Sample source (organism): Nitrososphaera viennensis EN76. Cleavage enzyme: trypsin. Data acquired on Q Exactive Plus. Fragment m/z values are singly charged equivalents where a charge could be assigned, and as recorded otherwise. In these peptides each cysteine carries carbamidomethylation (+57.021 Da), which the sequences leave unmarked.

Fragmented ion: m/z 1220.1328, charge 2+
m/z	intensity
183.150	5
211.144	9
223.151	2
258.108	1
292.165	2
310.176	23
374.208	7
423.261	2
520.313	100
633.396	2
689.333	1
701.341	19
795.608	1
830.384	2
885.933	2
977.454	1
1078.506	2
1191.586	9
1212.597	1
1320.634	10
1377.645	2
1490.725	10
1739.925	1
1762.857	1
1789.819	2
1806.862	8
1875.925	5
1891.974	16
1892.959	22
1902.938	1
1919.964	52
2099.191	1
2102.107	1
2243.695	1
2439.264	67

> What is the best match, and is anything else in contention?
  MRNALDEFTIEGINTTIPLYK: almost certain

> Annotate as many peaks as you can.
* 520.313 = y4+
* 2439.264 = precursor+
* 1919.964 = b17+
* 310.176 = y2+
* 701.341 = b6+
* 1320.634 = b11+
* 1490.725 = b13+
* 211.144 = int IP
* 1191.586 = b10+
* 1806.862 = b16+
* 374.208 = int PLY
* 183.150 = int IP-CO
* 830.384 = b7+
* 292.165 = y2-H2O+
* 1078.506 = b9+
* 1377.645 = b12+
* 1789.819 = b16-NH3+
* 633.396 = y5+
* 423.261 = y3+
* 1902.938 = b17-NH3+
* 977.454 = b8+
* 689.333 = b12++

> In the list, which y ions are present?
y2, y3, y4 and y5.

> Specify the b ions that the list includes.
b6, b7, b8, b9, b10, b11, b12, b13, b16 and b17.

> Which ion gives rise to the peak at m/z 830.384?
m/z 830.384: b7+, the first 7 residues (MRNALDE), charge 1+.

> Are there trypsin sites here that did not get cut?
1 skipped, after R2.